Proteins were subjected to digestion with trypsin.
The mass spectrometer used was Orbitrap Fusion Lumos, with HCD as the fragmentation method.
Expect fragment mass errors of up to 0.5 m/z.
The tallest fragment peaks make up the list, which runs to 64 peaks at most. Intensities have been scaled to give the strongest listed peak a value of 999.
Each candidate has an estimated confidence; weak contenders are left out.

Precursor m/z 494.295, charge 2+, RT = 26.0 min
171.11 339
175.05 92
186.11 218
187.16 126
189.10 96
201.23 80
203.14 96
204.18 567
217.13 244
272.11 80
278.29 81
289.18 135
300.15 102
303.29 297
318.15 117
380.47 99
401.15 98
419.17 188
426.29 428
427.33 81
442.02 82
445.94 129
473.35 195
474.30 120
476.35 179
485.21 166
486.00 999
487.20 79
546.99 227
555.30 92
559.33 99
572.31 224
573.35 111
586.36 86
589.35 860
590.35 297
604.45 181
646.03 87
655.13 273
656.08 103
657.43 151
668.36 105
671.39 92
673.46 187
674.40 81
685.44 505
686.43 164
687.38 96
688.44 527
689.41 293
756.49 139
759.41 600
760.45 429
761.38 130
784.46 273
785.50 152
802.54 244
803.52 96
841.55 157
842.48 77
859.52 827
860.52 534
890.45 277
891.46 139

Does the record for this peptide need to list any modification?
Modifications to report: none.

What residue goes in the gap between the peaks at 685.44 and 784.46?
For a gap of 99.02, the match is valine (V), with residue mass 99.07.

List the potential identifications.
{"KGESIGIVGK": "99%"}

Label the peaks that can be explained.
204.18 = y2, 303.29 = y3, 473.35 = y5, 586.36 = y6, 673.46 = y7, 802.54 = y8, 859.52 = y9, 186.11 = b2, 572.31 = b6, 685.44 = b7, 784.46 = b8, 841.55 = b9, 555.30 = b6-NH3, 668.36 = b7-NH3, 573.35 = b6 M+1, 674.40 = y7 M+1, 686.43 = b7 M+1, 803.52 = y8 M+1, 860.52 = y9 M+1

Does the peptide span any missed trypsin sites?
Yes: after K1 (1 in all).

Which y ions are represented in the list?
y2, y3, y5, y6, y7, y8 and y9.

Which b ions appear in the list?
b2, b6, b7, b8 and b9.

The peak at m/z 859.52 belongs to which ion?
The peak at m/z 859.52 comes from y9, that is, the last 9 residues (GESIGIVGK), charge 1+.